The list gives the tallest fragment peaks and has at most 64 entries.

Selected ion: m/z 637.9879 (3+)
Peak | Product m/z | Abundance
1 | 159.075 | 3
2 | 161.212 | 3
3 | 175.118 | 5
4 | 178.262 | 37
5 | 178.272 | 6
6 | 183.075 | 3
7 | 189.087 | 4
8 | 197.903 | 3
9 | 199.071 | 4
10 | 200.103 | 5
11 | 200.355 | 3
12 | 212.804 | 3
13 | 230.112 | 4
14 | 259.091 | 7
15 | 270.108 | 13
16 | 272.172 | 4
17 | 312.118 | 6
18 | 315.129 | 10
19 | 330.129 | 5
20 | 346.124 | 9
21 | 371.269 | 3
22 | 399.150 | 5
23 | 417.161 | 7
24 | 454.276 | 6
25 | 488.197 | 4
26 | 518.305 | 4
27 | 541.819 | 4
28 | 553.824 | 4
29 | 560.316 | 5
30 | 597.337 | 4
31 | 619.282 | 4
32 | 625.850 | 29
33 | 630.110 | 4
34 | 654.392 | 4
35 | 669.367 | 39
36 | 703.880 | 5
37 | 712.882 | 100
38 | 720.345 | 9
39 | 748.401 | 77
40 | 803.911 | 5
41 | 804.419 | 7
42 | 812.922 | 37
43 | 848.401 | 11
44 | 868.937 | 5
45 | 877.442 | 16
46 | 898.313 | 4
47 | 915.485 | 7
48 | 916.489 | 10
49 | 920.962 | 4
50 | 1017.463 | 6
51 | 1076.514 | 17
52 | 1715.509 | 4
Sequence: ASEEASSGSAQPRPPSVVR
Assignment confidence: firm, 99%
PTMs: none | Molecular formula: C78H130N26O30 | Error: -1.4 ppm | Intensity explained: 70% | Backbone bonds with an ion: 13 of 18 | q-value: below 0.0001 | Residues whose order the peaks leave open: P12-R13, P14-V18
Annotated peaks:
b2 159.075
y1 175.118
int. EE 259.091
b3-H2O 270.108
int. EEA-H2O 312.118
int. EEA 330.129
int. SEE 346.124
b4-H2O 399.150
b4 417.161
y8++ 454.276
b5 488.197
y9++ 518.305
y10++ 553.824
y11++ 597.337
y12++ 625.850
y6 654.392
y13++ 669.367
y14-H2O++ 703.880
y14++ 712.882
y15++ 748.401
y16-H2O++ 803.911
y16-H2O++ 13C 804.419
y16++ 812.922
y17-NH3++ 868.937
y17++ 877.442
y18++ 920.962
Probably mixed in: AQDIQC(cam)GLQSR, charge 2, m/z 638.31; its peaks: b2 200.103, b3 315.129, y5 560.316, y6 720.345, y7 848.401, y9 1076.514

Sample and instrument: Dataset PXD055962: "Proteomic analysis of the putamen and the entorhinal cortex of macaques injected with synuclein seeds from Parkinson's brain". Sample details: organism: Papio (baboon). Proteins were digested with trypsin. These are HCD spectra acquired on Orbitrap Fusion Lumos.